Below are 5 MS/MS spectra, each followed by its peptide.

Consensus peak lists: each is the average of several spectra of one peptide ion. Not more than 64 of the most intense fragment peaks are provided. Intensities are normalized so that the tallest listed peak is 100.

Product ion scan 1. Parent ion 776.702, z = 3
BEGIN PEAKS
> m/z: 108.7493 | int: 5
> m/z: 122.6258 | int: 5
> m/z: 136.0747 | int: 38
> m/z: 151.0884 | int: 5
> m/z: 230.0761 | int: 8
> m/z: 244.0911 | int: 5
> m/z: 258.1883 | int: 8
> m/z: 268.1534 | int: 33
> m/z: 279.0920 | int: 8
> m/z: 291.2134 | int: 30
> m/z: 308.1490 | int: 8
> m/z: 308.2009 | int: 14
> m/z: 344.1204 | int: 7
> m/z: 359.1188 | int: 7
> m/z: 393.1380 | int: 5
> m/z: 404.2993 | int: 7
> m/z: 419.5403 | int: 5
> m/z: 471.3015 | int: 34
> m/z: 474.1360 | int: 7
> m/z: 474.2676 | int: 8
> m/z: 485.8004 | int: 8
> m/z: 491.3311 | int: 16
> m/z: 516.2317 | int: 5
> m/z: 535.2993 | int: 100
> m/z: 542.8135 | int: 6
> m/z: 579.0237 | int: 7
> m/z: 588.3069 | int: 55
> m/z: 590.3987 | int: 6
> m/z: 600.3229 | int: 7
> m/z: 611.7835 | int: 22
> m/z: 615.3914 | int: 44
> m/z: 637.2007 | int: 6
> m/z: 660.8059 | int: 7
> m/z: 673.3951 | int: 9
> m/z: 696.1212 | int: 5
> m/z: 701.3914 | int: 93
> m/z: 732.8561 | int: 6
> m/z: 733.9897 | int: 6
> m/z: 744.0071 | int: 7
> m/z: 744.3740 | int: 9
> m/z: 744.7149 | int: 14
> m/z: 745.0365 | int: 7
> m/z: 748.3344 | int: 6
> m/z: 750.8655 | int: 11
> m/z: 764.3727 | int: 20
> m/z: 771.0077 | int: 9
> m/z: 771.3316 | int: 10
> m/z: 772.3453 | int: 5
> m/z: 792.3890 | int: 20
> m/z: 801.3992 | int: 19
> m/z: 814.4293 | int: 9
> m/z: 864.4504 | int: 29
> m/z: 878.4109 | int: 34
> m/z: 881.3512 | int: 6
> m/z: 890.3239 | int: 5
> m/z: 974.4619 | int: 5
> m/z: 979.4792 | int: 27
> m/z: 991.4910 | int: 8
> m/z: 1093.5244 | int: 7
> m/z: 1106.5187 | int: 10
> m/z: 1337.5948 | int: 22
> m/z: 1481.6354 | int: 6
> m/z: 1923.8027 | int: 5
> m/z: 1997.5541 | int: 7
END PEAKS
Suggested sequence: (+144.10)-ITDNIYDNEDLNNDPM(+15.99)K(+144.10)
Conf.: almost certain, 99%
Competing matches: none found
Elemental formula: C92[13C]6H154N24[15N]2O37S
Share of listed intensity explained: 63%
Order not fixed by the main ion series: T2-D3, N13-D14, P15-M16
Assignments: 291.21 = y(1), 535.30 = y(3), 268.15 = y(3)^2, 764.37 = y(5), 878.41 = y(6), 991.49 = y(7), 1106.52 = y(8), 258.19 = b(1), 474.27 = b(3), 588.31 = b(4), 701.39 = b(5), 864.45 = b(6), 979.48 = b(7), 1093.52 = b(8), 1337.59 = b(10), 471.30 = y(3)-64, 974.46 = y(7)-17, 673.40 = a(5), 230.08 = internal-DN, 244.09 = internal-NE, 279.09 = internal-YD, 344.12 = internal-NND, 359.12 = internal-DNE, 393.14 = internal-YDN, 136.07 = Y immonium

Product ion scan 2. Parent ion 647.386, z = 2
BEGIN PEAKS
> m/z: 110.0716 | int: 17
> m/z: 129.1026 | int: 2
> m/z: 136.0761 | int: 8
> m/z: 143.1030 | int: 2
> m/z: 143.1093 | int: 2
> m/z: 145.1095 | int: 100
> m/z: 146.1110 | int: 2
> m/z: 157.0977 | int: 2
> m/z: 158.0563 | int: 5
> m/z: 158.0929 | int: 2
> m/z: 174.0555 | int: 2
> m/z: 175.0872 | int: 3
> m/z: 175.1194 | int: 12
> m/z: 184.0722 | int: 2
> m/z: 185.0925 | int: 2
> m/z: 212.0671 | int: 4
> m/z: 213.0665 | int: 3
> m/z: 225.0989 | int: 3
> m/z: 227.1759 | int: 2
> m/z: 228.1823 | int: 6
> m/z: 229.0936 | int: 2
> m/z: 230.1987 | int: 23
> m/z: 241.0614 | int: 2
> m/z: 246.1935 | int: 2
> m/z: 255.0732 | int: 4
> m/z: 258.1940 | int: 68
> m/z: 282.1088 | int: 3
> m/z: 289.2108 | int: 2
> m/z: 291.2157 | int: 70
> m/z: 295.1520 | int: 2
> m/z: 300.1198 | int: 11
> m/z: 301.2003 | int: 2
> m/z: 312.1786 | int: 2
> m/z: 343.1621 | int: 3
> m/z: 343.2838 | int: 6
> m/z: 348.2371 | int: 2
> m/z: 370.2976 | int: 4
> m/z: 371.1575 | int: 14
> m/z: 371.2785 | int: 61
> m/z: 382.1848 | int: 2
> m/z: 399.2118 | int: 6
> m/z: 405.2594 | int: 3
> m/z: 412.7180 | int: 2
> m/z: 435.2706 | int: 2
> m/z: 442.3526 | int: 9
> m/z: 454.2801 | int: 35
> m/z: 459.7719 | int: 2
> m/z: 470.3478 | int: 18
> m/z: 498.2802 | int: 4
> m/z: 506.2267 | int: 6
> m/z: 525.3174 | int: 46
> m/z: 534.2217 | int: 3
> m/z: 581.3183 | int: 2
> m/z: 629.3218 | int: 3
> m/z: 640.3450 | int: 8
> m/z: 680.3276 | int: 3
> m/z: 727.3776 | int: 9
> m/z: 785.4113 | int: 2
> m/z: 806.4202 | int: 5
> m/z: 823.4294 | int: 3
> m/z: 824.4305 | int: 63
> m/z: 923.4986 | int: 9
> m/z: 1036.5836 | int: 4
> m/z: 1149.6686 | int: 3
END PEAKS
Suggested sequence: (+144.10)-IIVPSDAYK(+144.10)
Conf.: almost certain, 99%
Competing matches: none found
Elemental formula: C55[13C]6H100N12[15N]2O16
Share of listed intensity explained: 81%
Order not fixed by the main ion series: none
Assignments: 291.22 = y(1), 454.28 = y(2), 525.32 = y(3), 640.35 = y(4), 727.38 = y(5), 824.43 = y(6), 412.72 = y(6)^2, 923.50 = y(7), 1036.58 = y(8), 258.19 = b(1), 371.28 = b(2), 470.35 = b(3), 806.42 = y(6)-18, 230.20 = a(1), 343.28 = a(2), 442.35 = a(3), 157.10 = internal-PS-28, 185.09 = internal-PS, 282.11 = internal-PSD-18, 300.12 = internal-PSD, 371.16 = internal-PSDA, 534.22 = internal-PSDAY, 136.08 = Y immonium, 145.11 = whole tag, 146.11 = whole tag+i

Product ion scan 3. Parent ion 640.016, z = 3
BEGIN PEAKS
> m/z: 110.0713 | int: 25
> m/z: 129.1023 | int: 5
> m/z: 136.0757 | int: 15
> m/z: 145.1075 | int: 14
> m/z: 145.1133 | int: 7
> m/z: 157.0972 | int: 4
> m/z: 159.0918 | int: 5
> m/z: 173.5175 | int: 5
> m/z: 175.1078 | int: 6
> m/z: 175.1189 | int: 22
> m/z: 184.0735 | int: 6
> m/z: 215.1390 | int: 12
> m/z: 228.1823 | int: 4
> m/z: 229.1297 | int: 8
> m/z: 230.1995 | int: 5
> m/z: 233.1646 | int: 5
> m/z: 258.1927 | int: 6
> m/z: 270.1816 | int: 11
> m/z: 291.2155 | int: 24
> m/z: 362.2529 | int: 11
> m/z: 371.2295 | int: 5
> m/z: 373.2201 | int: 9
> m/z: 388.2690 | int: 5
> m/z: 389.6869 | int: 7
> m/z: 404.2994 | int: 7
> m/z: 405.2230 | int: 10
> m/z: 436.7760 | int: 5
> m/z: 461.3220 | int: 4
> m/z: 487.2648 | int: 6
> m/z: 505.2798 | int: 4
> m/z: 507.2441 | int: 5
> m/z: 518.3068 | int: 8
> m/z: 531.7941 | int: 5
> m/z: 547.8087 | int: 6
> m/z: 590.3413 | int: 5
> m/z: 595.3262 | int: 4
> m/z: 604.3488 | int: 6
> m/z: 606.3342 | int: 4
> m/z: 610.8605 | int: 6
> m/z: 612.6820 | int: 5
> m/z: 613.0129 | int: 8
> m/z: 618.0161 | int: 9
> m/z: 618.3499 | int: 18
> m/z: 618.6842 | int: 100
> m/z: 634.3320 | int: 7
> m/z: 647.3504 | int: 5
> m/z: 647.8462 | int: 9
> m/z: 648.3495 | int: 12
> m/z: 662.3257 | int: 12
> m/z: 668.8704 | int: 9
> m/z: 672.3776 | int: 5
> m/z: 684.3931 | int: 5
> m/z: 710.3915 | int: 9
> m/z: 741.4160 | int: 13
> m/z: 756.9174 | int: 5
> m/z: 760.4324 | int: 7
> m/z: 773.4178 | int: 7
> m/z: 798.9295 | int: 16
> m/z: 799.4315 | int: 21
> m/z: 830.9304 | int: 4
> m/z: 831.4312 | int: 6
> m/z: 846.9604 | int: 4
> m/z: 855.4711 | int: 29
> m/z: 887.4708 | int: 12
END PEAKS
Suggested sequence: (+144.10)-IDNFTSK(+144.10)LEM(+15.99)FLR
Conf.: highly likely, 90%
Competing matches: none found
Elemental formula: C81[13C]6H140N20[15N]2O24S
Share of listed intensity explained: 43%
Order not fixed by the main ion series: T5-K7, M10-L12
Assignments: 175.12 = y(1), 773.42 = y(11)^2, 830.93 = y(12)^2, 258.19 = b(1), 373.22 = b(2), 487.26 = b(3), 634.33 = b(4), 547.81 = b(7)^2, 604.35 = b(8)^2, 668.87 = b(9)^2, 518.31 = y(4)-64, 647.35 = y(5)-64, 760.43 = y(6)-64, 741.42 = y(11)-64^2, 798.93 = y(12)-64^2, 230.20 = a(1), 606.33 = a(4), 618.68 = precursor-64^3, 145.11 = whole tag, 799.43 = y(12)-64^2+i, 831.43 = y(12)^2+i

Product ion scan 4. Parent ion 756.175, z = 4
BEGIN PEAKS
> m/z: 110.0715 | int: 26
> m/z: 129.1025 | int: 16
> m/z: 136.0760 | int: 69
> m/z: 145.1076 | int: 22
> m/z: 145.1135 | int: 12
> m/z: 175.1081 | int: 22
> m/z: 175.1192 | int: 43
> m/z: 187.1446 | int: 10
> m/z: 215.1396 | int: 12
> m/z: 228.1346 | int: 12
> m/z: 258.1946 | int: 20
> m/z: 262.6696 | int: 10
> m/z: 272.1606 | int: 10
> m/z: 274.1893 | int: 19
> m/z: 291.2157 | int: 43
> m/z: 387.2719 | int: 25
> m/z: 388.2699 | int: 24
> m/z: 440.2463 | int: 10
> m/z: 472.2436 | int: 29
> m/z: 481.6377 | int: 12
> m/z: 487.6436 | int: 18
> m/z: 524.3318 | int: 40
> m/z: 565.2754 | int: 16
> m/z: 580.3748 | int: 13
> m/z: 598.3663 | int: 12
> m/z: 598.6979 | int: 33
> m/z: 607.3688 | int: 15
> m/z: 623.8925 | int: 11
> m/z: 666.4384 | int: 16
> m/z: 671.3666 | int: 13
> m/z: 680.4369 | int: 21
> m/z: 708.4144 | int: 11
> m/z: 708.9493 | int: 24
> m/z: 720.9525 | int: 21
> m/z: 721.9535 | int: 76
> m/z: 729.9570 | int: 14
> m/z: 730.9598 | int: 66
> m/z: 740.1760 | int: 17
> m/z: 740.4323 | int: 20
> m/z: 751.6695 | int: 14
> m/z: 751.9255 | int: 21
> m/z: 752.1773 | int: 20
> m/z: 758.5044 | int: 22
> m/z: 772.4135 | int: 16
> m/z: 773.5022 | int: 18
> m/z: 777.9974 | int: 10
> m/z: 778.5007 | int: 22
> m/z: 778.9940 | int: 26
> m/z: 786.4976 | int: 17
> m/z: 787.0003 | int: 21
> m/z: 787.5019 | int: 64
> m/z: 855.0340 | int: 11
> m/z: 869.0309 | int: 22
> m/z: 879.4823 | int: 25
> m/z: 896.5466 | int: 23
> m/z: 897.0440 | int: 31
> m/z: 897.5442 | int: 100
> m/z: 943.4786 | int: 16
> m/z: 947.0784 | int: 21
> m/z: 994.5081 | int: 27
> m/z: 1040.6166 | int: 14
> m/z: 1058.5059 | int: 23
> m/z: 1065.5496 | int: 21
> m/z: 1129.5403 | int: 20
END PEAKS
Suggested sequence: (+144.10)-ILK(+144.10)DK(+144.10)ESLTLYGVADGNTM(+15.99)HLVR
Conf.: almost certain, 99%
Competing matches: none found
Elemental formula: C125[13C]9H225N34[15N]3O39S
Share of listed intensity explained: 76%
Order not fixed by the main ion series: L2-D4, K5-E6, G16-N17
Assignments: 175.12 = y(1), 274.19 = y(2), 387.27 = y(3), 524.33 = y(4), 262.67 = y(4)^2, 671.37 = y(5), 772.41 = y(6), 943.48 = y(8), 472.24 = y(8)^2, 1058.51 = y(9), 1129.54 = y(10), 565.28 = y(10)^2, 258.19 = b(1), 758.50 = b(4), 580.37 = b(6)^2, 623.89 = b(7)^2, 680.44 = b(8)^2, 730.96 = b(9)^2, 487.64 = b(9)^3, 787.50 = b(10)^2, 869.03 = b(11)^2, 897.54 = b(12)^2, 598.70 = b(12)^3, 947.08 = b(13)^2, 607.37 = y(5)-64, 708.41 = y(6)-64, 879.48 = y(8)-64, 440.25 = y(8)-64^2, 994.51 = y(9)-64, 1065.55 = y(10)-64, 721.95 = b(9)-18^2, 778.50 = b(10)-18^2, 778.99 = b(10)-17^2, 740.18 = precursor-64^4, 751.67 = precursor-18^4, 751.93 = precursor-17^4, 187.14 = internal-LT-28, 215.14 = internal-LT, 228.13 = internal-GVA, 110.07 = H immonium, 136.08 = Y immonium, 145.11 = whole tag, 740.43 = precursor-64^4+i, 752.18 = precursor-17^4+i

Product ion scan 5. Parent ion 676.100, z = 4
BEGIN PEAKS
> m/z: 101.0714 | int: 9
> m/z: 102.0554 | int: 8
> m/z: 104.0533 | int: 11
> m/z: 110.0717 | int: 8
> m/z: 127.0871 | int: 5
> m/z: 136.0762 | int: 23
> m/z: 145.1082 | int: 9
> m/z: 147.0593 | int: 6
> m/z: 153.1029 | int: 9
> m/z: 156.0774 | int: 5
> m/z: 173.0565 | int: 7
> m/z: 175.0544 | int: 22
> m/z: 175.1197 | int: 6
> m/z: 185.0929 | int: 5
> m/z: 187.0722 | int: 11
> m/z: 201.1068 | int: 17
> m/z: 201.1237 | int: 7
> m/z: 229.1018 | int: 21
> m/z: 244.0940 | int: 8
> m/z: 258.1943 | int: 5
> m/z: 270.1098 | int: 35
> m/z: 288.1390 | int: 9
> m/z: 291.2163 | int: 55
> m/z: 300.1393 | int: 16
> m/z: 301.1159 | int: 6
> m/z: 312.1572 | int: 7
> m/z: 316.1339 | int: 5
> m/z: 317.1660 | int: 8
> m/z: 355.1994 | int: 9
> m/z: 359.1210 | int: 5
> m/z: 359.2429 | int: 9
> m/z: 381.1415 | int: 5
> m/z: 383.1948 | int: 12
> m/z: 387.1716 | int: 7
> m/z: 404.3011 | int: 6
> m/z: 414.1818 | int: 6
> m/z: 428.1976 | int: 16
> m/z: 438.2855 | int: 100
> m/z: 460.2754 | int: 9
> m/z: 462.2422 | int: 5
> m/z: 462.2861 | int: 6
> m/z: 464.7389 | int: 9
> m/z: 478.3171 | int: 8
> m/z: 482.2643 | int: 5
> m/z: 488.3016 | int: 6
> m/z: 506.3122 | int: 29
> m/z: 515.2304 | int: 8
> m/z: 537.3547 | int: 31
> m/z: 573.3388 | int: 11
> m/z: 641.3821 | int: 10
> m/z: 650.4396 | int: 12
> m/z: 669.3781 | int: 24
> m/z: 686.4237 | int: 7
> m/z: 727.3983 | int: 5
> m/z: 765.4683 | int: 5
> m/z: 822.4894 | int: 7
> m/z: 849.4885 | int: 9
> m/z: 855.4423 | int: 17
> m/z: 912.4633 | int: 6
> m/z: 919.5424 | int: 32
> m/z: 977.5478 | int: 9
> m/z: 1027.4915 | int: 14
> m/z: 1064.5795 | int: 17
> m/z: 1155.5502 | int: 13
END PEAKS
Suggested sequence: (+144.10)-ITFYGEGDQLSPMAQPGDLVFK(+144.10)
Conf.: almost certain, 99%
Competing matches: none found
Elemental formula: C118[13C]6H189N27[15N]2O36S
Share of listed intensity explained: 76%
Order not fixed by the main ion series: G5-E6, L10-Q15
Assignments: 291.22 = y(1), 438.29 = y(2), 537.35 = y(3), 650.44 = y(4), 765.47 = y(5), 822.49 = y(6), 919.54 = y(7), 460.28 = y(7)^2, 258.19 = b(1), 359.24 = b(2), 506.31 = b(3), 669.38 = b(4), 855.44 = b(6), 912.46 = b(7), 1027.49 = b(8), 1155.55 = b(9), 488.30 = b(3)-18, 478.32 = a(3), 641.38 = a(4), 173.06 = internal-GD, 185.09 = internal-SP, 187.07 = internal-GE, 201.11 = internal-PM-28, 201.12 = internal-LS, 229.10 = internal-PM, 244.09 = internal-DQ, 270.11 = internal-PGD, 300.14 = internal-PMA, 301.12 = internal-GDQ, 316.13 = internal-SPM, 359.12 = internal-GEGD, 383.19 = internal-PGDL, 387.17 = internal-SPMA, 428.20 = internal-PMAQ, 482.26 = internal-PGDLV, 101.07 = Q immonium, 102.06 = E immonium, 104.05 = M immonium, 136.08 = Y immonium, 145.11 = whole tag

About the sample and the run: Sample origin: Plasmodium falciparum. Acquired with HCD fragmentation.